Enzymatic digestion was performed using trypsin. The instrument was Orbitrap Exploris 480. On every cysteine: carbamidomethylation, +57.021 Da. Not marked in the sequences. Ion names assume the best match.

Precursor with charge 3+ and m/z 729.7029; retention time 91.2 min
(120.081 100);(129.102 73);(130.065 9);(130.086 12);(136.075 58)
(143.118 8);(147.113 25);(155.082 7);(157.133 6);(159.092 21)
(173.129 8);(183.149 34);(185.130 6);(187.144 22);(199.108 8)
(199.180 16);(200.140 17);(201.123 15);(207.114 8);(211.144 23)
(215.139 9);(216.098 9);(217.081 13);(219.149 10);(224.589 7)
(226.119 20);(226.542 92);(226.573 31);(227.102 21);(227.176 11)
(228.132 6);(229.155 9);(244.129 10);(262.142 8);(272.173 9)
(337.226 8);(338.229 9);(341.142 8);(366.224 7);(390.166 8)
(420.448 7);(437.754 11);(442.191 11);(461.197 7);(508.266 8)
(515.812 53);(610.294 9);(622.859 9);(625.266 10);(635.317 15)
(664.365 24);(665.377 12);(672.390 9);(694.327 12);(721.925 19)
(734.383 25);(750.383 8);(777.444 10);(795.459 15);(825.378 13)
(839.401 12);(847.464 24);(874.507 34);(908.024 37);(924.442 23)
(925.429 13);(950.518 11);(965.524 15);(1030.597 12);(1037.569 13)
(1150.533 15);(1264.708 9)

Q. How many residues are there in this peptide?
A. Residue count: 18.

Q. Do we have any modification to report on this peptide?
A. None to report.

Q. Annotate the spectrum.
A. 120.081 -> imm. F, 129.102 -> y1-H2O, 136.075 -> imm. Y, 874.507 -> y8, 147.113 -> y1, 664.365 -> y6, 924.442 -> b7, 159.092 -> imm. W, 1150.533 -> b9, 1037.569 -> y9, 825.378 -> b6, 694.327 -> b5, 130.086 -> y1-NH3, 437.754 -> y8^2, 777.444 -> y7, 244.129 -> y2-H2O, 272.173 -> a2, 262.142 -> y2, 390.166 -> int. PEY

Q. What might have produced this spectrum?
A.
* WLEQHMVPEYPLGVFVDK (confidence 0.99)

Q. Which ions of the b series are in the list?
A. b5, b6, b7 and b9.